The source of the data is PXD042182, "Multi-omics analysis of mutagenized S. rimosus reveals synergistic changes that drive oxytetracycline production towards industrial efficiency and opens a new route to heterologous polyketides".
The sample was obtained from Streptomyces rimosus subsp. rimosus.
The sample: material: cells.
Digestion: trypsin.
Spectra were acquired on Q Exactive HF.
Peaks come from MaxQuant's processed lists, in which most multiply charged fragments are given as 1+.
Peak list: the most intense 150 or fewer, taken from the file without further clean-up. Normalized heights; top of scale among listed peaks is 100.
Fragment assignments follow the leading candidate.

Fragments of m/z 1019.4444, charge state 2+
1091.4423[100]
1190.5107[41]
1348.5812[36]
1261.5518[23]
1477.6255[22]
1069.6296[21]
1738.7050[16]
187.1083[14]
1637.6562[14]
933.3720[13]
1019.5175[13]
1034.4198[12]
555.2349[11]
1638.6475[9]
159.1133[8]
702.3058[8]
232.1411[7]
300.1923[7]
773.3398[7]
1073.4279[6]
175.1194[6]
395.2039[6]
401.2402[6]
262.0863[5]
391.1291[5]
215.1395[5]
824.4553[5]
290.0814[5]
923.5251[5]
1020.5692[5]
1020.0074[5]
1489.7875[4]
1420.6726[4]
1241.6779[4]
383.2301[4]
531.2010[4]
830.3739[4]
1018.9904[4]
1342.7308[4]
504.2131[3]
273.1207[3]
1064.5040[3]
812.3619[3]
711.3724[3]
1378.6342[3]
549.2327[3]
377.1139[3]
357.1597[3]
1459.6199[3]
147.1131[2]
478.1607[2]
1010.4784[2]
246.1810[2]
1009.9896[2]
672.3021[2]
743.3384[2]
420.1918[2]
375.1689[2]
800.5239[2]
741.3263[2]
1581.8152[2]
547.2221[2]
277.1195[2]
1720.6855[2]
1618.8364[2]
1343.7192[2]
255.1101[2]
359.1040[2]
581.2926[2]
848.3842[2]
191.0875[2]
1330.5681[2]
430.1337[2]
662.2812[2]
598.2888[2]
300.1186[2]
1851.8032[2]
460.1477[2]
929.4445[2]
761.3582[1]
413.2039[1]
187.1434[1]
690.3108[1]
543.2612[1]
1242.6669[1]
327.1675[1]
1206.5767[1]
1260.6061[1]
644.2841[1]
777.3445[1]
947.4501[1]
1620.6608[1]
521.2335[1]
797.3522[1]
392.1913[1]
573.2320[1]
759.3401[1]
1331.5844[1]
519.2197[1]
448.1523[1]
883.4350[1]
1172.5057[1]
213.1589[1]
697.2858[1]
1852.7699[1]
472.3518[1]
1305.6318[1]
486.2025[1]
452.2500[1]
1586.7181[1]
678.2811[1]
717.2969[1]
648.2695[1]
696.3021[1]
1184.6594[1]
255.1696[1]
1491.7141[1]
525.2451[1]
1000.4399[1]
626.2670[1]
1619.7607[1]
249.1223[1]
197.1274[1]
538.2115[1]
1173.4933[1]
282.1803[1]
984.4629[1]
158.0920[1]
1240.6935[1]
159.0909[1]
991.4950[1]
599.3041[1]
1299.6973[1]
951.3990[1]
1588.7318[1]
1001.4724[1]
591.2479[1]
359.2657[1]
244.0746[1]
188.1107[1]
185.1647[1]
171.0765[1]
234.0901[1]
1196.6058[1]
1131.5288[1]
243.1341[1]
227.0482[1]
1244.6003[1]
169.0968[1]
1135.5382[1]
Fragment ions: 158.09 = y1-NH3; 159.11 = a2; 169.10 = b2-H2O; 175.12 = y1; 185.16 = int(VL-CO); 187.11 = b2; 187.14 = int(LT-CO); 188.11 = b2 iso1; 197.13 = int(LT-H2O); 213.16 = int(VL); 215.14 = int(LT); 232.14 = y2; 234.09 = int(TC[+57.0215]-CO); 244.07 = int(TC[+57.0215]-H2O); 262.09 = int(TC[+57.0215]); 282.18 = b3-H2O; 290.08 = int(C[+57.0215]E); 300.19 = b3; 357.16 = int(LTC[+57.0215]-H2O); 359.10 = int(C[+57.0215]ES-H2O); 375.17 = int(LTC[+57.0215]); 377.11 = int(C[+57.0215]ES); 383.23 = b4-H2O; 391.13 = int(TC[+57.0215]E); 395.20 = y3; 401.24 = b4; 448.15 = int(C[+57.0215]ESA); 478.16 = int(TC[+57.0215]ES); 504.21 = int(LTC[+57.0215]E); 538.21 = y4-NH3; 543.26 = b5-H2O; 555.23 = y4; 672.30 = b6-H2O; 690.31 = b6; 702.31 = y5; 759.34 = b7-H2O; 773.34 = y6; 777.34 = b7; 830.37 = b8-H2O; 848.38 = b8; 929.44 = b9-H2O; 933.37 = y7; 947.45 = b9; 1034.42 = y8; 1073.43 = y9-H2O; 1091.44 = y9; 1172.51 = y10-H2O; 1173.49 = y10-NH3; 1190.51 = y10; 1261.55 = y11; 1330.57 = y12-H2O; 1348.58 = y12; 1459.62 = y13-H2O; 1477.63 = y13; 1637.66 = y14; 1638.65 = y14 iso1; 1720.69 = y15-H2O; 1738.71 = y15
What it could be:
#1 SVLTC[+57.0215]ESAVGTC[+57.0215]AFC[+57.0215]YGR	firm
Calculated monoisotopic mass: 2036.8754 Da
Error: -0.6 ppm
Bond coverage: 16 of 17
Protein: DNA-directed RNA polymerase subunit beta' (rpoC, A0ABY3Z3N9)
Protein positions: 958-975
Organism: Streptomyces rimosus